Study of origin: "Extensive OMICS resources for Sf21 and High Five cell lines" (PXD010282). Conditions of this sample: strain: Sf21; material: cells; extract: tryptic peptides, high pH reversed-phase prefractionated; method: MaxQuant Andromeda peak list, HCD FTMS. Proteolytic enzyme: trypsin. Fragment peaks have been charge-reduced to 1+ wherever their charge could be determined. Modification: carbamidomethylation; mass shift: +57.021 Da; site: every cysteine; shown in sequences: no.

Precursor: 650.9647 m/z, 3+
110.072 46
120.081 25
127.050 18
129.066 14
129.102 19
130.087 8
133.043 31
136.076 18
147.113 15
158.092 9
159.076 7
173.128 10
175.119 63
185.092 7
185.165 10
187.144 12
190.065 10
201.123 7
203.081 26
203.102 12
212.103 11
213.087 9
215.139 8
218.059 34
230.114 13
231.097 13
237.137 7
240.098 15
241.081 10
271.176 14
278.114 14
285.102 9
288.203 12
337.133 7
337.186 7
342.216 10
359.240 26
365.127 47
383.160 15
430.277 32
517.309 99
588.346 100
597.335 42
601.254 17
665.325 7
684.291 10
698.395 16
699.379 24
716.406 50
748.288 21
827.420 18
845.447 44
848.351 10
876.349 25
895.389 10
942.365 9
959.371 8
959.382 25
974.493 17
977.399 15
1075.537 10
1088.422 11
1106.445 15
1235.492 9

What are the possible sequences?
CGFVHM[Oxidation]QTEEQASAAIR - 99%

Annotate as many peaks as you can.
588.346  y6
517.309  y5
175.119  y1
716.406  y7
365.127  b3
110.072  H immonium
845.447  y8
218.059  b2
430.277  y4
133.043  a1
359.240  y3
120.081  F immonium
959.382  b8-H2O
876.349  b7
699.379  y7-NH3
748.288  b6
601.254  b5
974.493  y9
698.395  y7-H2O
977.399  b8
1106.445  b9
271.176  y2-NH3
231.097  int TE
230.114  int QT
288.203  y2
203.102  int TE-CO
1088.422  b9-H2O
212.103  int QT-H2O
848.351  a7
684.291  b6-CH4SO
1075.537  y10
190.065  a2
342.216  y3-NH3
1235.492  b10
285.102  int HM[Oxidation]
158.092  y1-NH3
213.087  int TE-H2O
159.076  int AS
337.133  a3

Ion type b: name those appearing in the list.
b2, b3, b5, b6, b7, b8, b9 and b10.

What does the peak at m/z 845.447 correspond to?
Assignment for m/z 845.447: y8, i.e. the last 8 residues (EQASAAIR), charge 1+.

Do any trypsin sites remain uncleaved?
No, none.

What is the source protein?
RNA-binding protein 4.1 isoform X1 (LOC118275408, A0A2H1V535, Spodoptera frugiperda), residues 40 to 56.